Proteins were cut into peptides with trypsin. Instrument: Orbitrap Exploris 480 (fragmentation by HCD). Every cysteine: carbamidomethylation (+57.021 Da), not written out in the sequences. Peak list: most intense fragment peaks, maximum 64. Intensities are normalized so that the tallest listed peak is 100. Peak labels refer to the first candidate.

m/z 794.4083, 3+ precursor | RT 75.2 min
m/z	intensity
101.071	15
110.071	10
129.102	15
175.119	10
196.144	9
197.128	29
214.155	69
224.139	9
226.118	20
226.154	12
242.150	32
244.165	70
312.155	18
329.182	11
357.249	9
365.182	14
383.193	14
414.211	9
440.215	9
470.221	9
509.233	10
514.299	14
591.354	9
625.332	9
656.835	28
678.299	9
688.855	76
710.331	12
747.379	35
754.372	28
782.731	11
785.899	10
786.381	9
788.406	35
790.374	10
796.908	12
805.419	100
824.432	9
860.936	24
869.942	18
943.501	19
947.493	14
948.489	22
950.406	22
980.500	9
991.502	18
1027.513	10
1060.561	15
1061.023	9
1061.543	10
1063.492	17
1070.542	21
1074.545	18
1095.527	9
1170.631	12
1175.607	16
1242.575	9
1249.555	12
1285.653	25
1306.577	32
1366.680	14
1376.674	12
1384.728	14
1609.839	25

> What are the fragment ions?
y2 +PK 244.17; y3 +L 357.25; y5 +SF 591.35; y8 +NTH 943.50; y10 +NL 1170.63; y11 +D 1285.65; y12 +V 1384.73; y14 +PQ 1609.84; y14^2 805.42; y15^2 +E 869.94; y18^2 +SGV 991.50; y20^2 +SA 1070.54; b2 +QL 242.15; b3 +S 329.18; y1-H2O 129.10; y2-H2O 226.15; y14-NH3^2 796.91; y15-H2O^2 860.94; y20-H2O^2 1061.54; b2-H2O 224.14; b3-NH3 312.16; b4-NH3 383.19; b5-NH3 470.22; b7-H2O 625.33; b8-H2O 754.37; b20-NH3^2 1061.02; a1 101.07; a2 214.16; precursor-H2O^3 788.41; internal PQ 226.12; internal PQVD 440.22; H immonium 110.07

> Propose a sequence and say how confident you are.
QLSASGVEPQVDNLNTHSFLPK - 99%
Likely interfering peptide: IYHDLSIPGFAEAR (2+, m/z 794.91): y1 175.12; b3 414.21; y7 747.38; y9 947.49; y11 1175.61